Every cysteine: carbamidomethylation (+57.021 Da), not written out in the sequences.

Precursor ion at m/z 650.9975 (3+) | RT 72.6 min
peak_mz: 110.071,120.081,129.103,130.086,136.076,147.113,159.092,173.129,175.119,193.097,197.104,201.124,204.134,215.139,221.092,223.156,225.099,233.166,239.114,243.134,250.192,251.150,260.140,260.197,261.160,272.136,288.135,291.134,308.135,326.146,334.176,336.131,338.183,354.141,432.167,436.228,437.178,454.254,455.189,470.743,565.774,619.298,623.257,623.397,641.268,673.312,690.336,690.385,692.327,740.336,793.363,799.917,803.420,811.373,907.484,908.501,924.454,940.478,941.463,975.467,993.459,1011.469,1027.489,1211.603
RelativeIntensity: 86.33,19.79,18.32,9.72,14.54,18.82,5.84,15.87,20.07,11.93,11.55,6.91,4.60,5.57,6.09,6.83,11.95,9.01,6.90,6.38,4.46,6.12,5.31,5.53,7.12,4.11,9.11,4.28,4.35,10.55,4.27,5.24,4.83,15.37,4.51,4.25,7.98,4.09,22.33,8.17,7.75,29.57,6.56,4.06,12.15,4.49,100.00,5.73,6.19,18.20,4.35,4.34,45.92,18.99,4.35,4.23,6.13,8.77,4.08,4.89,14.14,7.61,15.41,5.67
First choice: [Acetyl]-SSHTWVALSHIAGLCNR 0.90
Elemental formula: C84H131N27O25S | Precursor error: +9.0 ppm | Explained intensity: 67% | Backbone bonds with an ion: 12 of 16 | Protein match: Sodium/potassium-transporting ATPase subunit alpha-3 (ATP1A3, P13637) | Protein positions: 404-420 | Organism: Homo sapiens | Observed mass: 1949.971 Da
Fragment assignments:
immonium H: 110.071
immonium W: 159.092
int. LS-CO: 173.129
y1: 175.119
int. LS: 201.124
int. HI-CO: 223.156
y3++: 225.099
int. HT: 239.114
int. HI: 251.150
int. TW-CO: 260.140
y2-NH3: 272.136
int. TW: 288.135
a3: 326.146
b3-H2O: 336.131
int. LSH: 338.183
b3: 354.141
y3-NH3: 432.167
b4-H2O: 437.178
b4: 455.189
y8++: 470.743
b10-H2O++: 565.774
y5: 619.298
b5-H2O: 623.257
b5: 641.268
y6-NH3: 673.312
y6: 690.336
b6: 740.336
b7-H2O: 793.363
y7: 803.420
b7: 811.373
b8: 924.454
y8: 940.478

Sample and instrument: Source organism: Homo sapiens. Sample conditions: clinical group: histologically normal; time: adult; material: retina; extract: SDS-PAGE gel protein fractionation; method: gel fractionation, LTQ Orbitrap Elite; fraction: 07. Proteolysis was carried out with trypsin. The spectra were recorded with HCD fragmentation.